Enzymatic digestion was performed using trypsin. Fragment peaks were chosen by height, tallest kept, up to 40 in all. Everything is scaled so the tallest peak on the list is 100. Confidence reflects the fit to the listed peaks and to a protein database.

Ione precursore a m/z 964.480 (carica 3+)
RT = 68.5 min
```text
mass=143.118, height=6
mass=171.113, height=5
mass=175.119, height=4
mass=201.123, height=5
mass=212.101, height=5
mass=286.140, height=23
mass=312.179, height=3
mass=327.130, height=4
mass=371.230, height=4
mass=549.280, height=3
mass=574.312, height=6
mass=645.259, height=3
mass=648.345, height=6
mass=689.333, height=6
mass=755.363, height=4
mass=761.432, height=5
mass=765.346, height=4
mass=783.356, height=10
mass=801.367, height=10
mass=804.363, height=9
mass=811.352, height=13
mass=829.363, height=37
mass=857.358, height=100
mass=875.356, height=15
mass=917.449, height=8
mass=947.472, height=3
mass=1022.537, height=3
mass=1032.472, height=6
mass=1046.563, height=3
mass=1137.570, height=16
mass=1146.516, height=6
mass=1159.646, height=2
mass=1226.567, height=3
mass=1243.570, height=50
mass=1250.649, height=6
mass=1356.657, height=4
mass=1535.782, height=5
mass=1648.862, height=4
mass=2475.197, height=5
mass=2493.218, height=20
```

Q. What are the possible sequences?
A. GLDIPNVTHVINFDLPNDIDDYVHR, probability 99%

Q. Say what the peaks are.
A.
143.118	a2+
171.113	b2+
175.119	y1+
201.123	internal VT
212.101	internal PN
286.140	b3+
312.179	y2+
327.130	internal PND
549.280	internal PNVTH
574.312	y4+
648.345	internal PNVTHV
689.333	y5+
801.367	y13-NH3++
804.363	y6+
917.449	y7+
1032.472	y8+
1046.563	b10+
1146.516	y9+
1159.646	b11+
1243.570	y10+
1356.657	y11+
1535.782	b14+
1648.862	b15+
2475.197	y21-H2O+
2493.218	y21+

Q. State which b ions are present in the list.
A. b2, b3, b10, b11, b14 and b15.